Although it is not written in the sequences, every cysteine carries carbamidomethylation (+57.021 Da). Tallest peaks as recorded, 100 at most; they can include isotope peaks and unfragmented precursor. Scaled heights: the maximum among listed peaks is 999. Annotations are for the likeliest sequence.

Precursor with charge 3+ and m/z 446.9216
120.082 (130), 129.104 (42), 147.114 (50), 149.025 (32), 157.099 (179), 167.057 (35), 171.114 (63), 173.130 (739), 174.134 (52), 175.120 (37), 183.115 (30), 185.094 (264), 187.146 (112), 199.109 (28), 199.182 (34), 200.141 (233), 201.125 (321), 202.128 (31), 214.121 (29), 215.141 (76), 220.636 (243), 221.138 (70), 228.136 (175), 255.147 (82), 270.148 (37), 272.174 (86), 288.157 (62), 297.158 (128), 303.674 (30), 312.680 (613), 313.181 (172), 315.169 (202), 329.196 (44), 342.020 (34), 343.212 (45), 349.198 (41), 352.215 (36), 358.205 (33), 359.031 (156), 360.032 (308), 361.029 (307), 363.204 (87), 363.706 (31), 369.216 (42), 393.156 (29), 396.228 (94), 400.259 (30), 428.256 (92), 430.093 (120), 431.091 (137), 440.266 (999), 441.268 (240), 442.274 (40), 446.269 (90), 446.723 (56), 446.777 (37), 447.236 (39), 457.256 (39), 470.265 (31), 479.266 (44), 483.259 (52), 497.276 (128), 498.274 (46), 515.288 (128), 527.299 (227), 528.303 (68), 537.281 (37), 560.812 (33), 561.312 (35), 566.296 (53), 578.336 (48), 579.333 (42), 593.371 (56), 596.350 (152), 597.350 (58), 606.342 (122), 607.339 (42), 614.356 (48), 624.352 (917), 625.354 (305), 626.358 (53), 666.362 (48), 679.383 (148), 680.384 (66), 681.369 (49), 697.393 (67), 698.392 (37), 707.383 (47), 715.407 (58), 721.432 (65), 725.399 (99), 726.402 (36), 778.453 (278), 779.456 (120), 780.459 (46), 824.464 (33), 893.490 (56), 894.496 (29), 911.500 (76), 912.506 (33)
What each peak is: y1 +R = 175.120; y2 +P = 272.174; y3 +A = 343.212; y4 +P = 440.266; y4++ = 220.636; y5 +S = 527.299; y6 +P = 624.352; y6++ = 312.680; y7 +T = 725.399; y7++ = 363.204; y8 +V = 824.464; y9 +S = 911.500; b2 +TV = 201.125; b3 +N = 315.169; b4 +L = 428.256; b5 +S = 515.288; b6 +V = 614.356; b7 +T = 715.407; y2-NH3 = 255.147; y6-H2O = 606.342; y6-H2O++ = 303.674; y7-H2O = 707.383; y9-H2O = 893.490; y11-H2O++ = 560.812; y11-NH3++ = 561.312; b2-H2O = 183.115; b3-H2O = 297.158; b5-H2O = 497.276; b6-H2O = 596.350; b7-H2O = 697.393; a2 = 173.130; a4 = 400.259; internal PS-CO = 157.099; internal TP-CO = 171.114; internal PS = 185.094; internal TP = 199.109; internal NL-CO = 200.141; internal VN = 214.121; internal NL = 228.136; internal SVT-H2O = 270.148; internal SVT = 288.157; a2 isotope = 174.134; b2 isotope = 202.128; y4++ isotope = 221.138; y6++ isotope = 313.181; y7++ isotope = 363.706; y4 isotope = 441.268; y4 2nd isotope = 442.274; y5 isotope = 528.303; b6-H2O isotope = 597.350; y6 isotope = 625.354; y6 2nd isotope = 626.358; b7-H2O isotope = 698.392; y7 isotope = 726.402; y9-H2O isotope = 894.496; y9 isotope = 912.506
Possible identities:
1. TVNLSVTPSPAPR (99%)
Error: +9.4 ppm
Explained intensity: 71%
Protein: Phosphatase and actin regulator 4 (PHACTR4, Q8IZ21)
Species: Homo sapiens

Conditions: Sample organism: Homo sapiens. Digest: trypsin. How were the ions fragmented? By HCD.